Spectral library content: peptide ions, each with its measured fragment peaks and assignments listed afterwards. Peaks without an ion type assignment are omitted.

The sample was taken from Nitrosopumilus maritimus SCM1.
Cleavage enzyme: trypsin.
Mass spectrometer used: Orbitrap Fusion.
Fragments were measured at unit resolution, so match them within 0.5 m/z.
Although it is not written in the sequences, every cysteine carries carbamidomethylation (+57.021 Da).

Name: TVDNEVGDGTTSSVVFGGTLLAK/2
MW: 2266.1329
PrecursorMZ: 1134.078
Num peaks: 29
173.10 146 a2
201.10 145 b2
218.17 164 y2
331.27 168 y3
413.26 190 b4-17
430.26 373 b4
541.32 235 b5-18
542.28 269 b5-17
559.25 446 b5
602.45 162 y6
640.36 193 b6-18
658.39 183 b6
659.45 505 y7
660.43 195 y7 13C
806.51 595 y8
807.50 215 y8 13C
905.62 360 y9
906.59 220 y9 13C
1091.75 216 y11
1178.81 379 y12
1179.72 215 y12 13C
1279.74 387 y13
1280.77 282 y13 13C
1437.86 305 y15
1552.86 173 y16
1609.93 999 y17
1610.94 746 y17 13C
1708.99 260 y18
1709.90 184 y18 13C
Confidence: secure, 99%

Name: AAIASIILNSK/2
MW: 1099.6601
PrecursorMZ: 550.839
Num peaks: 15
143.11 248 b2
147.15 221 y1
256.11 380 b3
327.22 305 b4
344.13 991 y6^2
348.12 206 y3
461.27 511 y4
574.45 423 y5
622.40 226 b7-18
687.50 270 y6
774.54 952 y7
775.47 544 y7 13C
845.60 999 y8
846.52 560 y8 13C
958.63 213 y9
Confidence: secure, 99%